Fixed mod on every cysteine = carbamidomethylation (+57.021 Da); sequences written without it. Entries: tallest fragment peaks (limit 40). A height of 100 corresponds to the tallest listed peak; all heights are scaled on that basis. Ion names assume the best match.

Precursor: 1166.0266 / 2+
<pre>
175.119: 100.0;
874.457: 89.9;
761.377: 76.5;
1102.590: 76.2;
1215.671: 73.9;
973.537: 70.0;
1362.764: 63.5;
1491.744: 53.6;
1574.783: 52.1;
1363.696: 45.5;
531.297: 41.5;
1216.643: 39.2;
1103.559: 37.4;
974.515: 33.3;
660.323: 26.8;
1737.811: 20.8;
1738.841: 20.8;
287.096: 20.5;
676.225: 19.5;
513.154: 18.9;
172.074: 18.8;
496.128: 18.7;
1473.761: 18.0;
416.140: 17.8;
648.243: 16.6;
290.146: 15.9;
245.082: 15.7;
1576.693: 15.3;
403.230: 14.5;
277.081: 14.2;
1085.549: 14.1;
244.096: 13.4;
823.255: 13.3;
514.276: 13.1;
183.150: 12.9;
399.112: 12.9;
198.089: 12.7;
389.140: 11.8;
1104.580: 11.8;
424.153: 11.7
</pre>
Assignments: b2 at 172.074, y1 at 175.119, b3 at 287.096, y2 at 290.146, b4-17 at 399.112, y3 at 403.230, b4 at 416.140, internal M[+15.9949]EF at 424.153, b5-17 at 513.154, y4 at 531.297, y5 at 660.323, b6-17 at 676.225, y6 at 761.377, b7-17 at 823.255, y7 at 874.457, y8 at 973.537, y9-17 at 1085.549, y9 at 1102.590, y10 at 1215.671, y12-18 at 1473.761, y12 at 1491.744
Candidate: NGDENYM[+15.9949]EFLEVLTEQLDR (confidence 0.99)
Modified residues: oxidation on M7 | Share of listed intensity explained: 63% | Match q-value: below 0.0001 | Protein: Solute carrier family 12 member 5 (Slc12a5, Q91V14) | Taxon: Mus musculus | Observed mass: 2330.039 Da | Order taken from the database: N1-G2, N5-M7, E8-F9

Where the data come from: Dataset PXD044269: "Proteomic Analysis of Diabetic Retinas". This sample is of Mus musculus origin. Sample details: strain: C57BL/6J; material: retina; extract: global proteome (no glycan enrichment). Digestion: trypsin. Mass spectrometer: LTQ Orbitrap Velos.